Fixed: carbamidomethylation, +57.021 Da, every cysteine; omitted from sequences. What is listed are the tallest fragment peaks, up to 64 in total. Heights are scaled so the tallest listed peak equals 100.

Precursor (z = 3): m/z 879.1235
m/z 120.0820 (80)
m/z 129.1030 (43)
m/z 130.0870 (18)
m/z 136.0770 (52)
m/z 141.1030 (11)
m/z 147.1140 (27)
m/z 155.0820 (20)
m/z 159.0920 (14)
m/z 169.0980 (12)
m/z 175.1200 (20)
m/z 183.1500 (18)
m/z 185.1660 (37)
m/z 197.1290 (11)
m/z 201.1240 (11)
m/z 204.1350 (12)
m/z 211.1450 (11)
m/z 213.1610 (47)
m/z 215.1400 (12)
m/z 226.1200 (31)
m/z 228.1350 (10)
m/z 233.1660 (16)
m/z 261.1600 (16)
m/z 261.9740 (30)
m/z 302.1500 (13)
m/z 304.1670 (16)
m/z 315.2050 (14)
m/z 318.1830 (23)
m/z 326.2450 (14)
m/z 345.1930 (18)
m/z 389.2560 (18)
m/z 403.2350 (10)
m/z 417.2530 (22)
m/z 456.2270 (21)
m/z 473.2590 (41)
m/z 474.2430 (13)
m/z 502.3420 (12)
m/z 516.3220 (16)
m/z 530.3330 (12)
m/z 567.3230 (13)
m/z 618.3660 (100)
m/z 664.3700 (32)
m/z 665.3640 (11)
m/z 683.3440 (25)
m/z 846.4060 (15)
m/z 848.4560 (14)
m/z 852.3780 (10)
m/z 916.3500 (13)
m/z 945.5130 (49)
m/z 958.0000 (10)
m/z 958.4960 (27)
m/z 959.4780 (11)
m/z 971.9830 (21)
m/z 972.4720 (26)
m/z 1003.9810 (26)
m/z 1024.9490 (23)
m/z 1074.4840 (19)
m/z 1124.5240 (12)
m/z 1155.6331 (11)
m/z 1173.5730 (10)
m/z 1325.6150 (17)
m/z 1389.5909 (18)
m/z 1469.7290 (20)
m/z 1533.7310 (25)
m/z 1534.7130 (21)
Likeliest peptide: VILFGVPGAFTPTCSM(+15.99)SHVPGFIGK (prob. 0.90)
Mods: oxidation on M16 | Molecular formula: C122H187N29O32S2 | Calculated monoisotopic mass: 2634.3338 Da | Bond coverage: 9 of 24 | Order taken from the database: V1-I2, F4-G5, P7-T11, P12-V19, G21-I23
Annotated peaks:
m/z 120.0820 (80) Imm-F
m/z 129.1030 (43) y1-H2O
m/z 130.0870 (18) y1-NH3
m/z 136.0770 (52) ?
m/z 141.1030 (11) ?
m/z 147.1140 (27) y1
m/z 155.0820 (20) ?
m/z 159.0920 (14) ?
m/z 169.0980 (12) ?
m/z 175.1200 (20) ?
m/z 183.1500 (18) ?
m/z 185.1660 (37) a2
m/z 197.1290 (11) ?
m/z 201.1240 (11) ?
m/z 204.1350 (12) y2
m/z 211.1450 (11) ?
m/z 213.1610 (47) b2
m/z 215.1400 (12) ?
m/z 226.1200 (31) internal-PGA
m/z 228.1350 (10) ?
m/z 233.1660 (16) ?
m/z 261.1600 (16) y5++
m/z 261.9740 (30) ?
m/z 302.1500 (13) internal-PGF
m/z 304.1670 (16) internal-FGV
m/z 315.2050 (14) ?
m/z 318.1830 (23) internal-LFG
m/z 326.2450 (14) b3
m/z 345.1930 (18) ?
m/z 389.2560 (18) ?
m/z 403.2350 (10) ?
m/z 417.2530 (22) internal-LFGV
m/z 456.2270 (21) ?
m/z 473.2590 (41) ?
m/z 474.2430 (13) ?
m/z 502.3420 (12) a5
m/z 516.3220 (16) ?
m/z 530.3330 (12) b5
m/z 567.3230 (13) ?
m/z 618.3660 (100) y6
m/z 664.3700 (32) ?
m/z 665.3640 (11) ?
m/z 683.3440 (25) ?
m/z 846.4060 (15) ?
m/z 848.4560 (14) ?
m/z 852.3780 (10) ?
m/z 916.3500 (13) ?
m/z 945.5130 (49) ?
m/z 958.0000 (10) ?
m/z 958.4960 (27) ?
m/z 959.4780 (11) ?
m/z 971.9830 (21) y19-CH4SO++
m/z 972.4720 (26) ?
m/z 1003.9810 (26) y19++
m/z 1024.9490 (23) ?
m/z 1074.4840 (19) ?
m/z 1124.5240 (12) ?
m/z 1155.6331 (11) ?
m/z 1173.5730 (10) ?
m/z 1325.6150 (17) ?
m/z 1389.5909 (18) ?
m/z 1469.7290 (20) y14-CH4SO
m/z 1533.7310 (25) y14
m/z 1534.7130 (21) ?

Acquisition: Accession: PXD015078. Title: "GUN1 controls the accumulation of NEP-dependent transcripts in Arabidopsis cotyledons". Sample origin: Arabidopsis thaliana. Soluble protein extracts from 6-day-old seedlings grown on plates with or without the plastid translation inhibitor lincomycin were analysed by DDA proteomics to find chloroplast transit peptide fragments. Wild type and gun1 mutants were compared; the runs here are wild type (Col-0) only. Sample conditions: strain: Col-0; genotype: wild type; material: seedlings (cotyledons); treatment: lincomycin; time: 6 days after sowing; extract: soluble protein fraction. Digestion enzyme: trypsin. The peptides were measured on Q Exactive.